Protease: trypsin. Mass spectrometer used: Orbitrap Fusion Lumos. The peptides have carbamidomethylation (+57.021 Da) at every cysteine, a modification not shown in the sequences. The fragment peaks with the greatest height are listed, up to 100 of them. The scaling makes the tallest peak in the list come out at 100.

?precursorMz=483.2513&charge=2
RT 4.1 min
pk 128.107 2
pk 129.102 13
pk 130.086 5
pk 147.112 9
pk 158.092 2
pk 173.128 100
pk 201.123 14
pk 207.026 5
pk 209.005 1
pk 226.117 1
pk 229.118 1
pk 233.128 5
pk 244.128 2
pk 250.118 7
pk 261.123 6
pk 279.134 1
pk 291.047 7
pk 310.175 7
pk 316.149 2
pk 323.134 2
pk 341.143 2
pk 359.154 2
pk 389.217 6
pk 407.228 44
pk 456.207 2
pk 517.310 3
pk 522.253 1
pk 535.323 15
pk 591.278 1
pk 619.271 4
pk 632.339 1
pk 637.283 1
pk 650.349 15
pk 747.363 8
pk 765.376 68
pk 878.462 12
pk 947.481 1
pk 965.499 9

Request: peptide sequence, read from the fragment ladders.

From precursor m/z 483.2513 and charge 2+, the neutral mass comes to 964.488 Da.

y series, C-terminal end first, starting from the mass of water plus a proton (19.018):
y1 147.112: +128.094 = K
y2 310.175: +163.063 = Y
y3 407.228: +97.053 = P
y4 535.323: +128.095 = K
y5 650.349: +115.026 = D
y6 765.376: +115.027 = D
y7 878.462: +113.086 = L/I
Difference between MH+ and the last y ion: 87.03 = S

For the b series, read from the N-terminus and start from a proton (1.007):
b2 201.123: +200.116 = maybe L/I + S, or T + V; order not shown
b3 316.149: +115.026 = D

Answer: the peptide is SLDDKPYK, with calculated mass 964.487 Da. The mass differences alone cannot distinguish L from I.

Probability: 99%
Explained peaks:
y1+ 147.11
y2+ 310.18
y3+ 407.23
y4+ 535.32
y5+ 650.35
y6+ 765.38
y7+ 878.46
b2+ 201.12
b3+ 316.15
y1-H2O+ 129.10
y1-NH3+ 130.09
y3-H2O+ 389.22
y4-H2O+ 517.31
y5-H2O+ 632.34
y6-H2O+ 747.36
a2+ 173.13
internal LD 229.12
internal PY-CO 233.13
internal DK 244.13
internal PY 261.12
internal DDK 359.15
internal DDKP 456.21